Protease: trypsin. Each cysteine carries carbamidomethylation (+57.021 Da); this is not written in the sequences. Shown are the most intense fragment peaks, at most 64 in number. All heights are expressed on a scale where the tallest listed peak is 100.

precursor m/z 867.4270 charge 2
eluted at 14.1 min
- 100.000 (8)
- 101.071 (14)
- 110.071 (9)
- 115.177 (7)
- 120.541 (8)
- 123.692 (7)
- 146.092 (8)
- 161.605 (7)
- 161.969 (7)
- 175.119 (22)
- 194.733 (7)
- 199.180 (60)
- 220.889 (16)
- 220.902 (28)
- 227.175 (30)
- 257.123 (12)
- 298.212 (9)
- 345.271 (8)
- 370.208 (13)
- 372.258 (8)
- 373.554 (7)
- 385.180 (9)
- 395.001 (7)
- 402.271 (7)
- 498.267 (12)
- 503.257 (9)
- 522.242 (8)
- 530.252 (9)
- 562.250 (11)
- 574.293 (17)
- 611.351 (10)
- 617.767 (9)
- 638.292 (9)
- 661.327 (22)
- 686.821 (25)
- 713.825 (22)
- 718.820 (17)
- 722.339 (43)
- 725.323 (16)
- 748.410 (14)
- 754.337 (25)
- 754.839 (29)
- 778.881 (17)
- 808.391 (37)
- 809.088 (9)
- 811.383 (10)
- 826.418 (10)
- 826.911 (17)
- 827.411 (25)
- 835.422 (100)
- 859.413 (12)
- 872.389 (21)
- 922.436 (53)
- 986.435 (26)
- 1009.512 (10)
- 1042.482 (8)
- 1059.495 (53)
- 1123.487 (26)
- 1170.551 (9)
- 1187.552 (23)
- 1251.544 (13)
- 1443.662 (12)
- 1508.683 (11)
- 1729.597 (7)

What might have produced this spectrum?
1. IIAGQQHNFSASTGM[Oxidation]R, probability 99%

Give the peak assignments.
- imm. Q, 101.071
- imm. H, 110.071
- y(1)+, 175.119
- a(2)+, 199.180
- b(2)+, 227.175
- internal AGQ, 257.123
- b(3)+, 298.212
- internal IAGQ, 370.208
- internal AGQQ, 385.180
- y(5)-CH4SO+, 503.257
- y(10)-CH4SO++, 530.252
- y(10)++, 562.250
- y(6)-CH4SO+, 574.293
- b(6)+, 611.351
- y(11)-NH3++, 617.767
- y(6)+, 638.292
- y(7)-CH4SO+, 661.327
- y(13)-CH4SO++, 686.821
- y(13)++, 718.820
- y(14)-CH4SO++, 722.339
- y(7)+, 725.323
- b(7)+, 748.410
- y(14)++, 754.337
- y(14)++ M+1, 754.839
- y(8)-CH4SO+, 808.391
- prec-CH4SO++, 835.422
- y(8)+, 872.389
- y(9)-CH4SO+, 922.436
- y(9)+, 986.435
- b(9)+, 1009.512
- y(10)-CH4SO+, 1059.495
- y(10)+, 1123.487
- y(11)-CH4SO+, 1187.552
- y(11)+, 1251.544
- y(14)-CH4SO+, 1443.662

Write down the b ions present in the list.
b2, b3, b6, b7 and b9.

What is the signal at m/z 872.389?
m/z 872.389 is y(8)+: the last 8 residues (FSASTGMR), charge 1+.

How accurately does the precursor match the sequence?
Calculation gives m/z 867.4230, hence an error of +4.6 ppm.

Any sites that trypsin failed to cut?
Zero.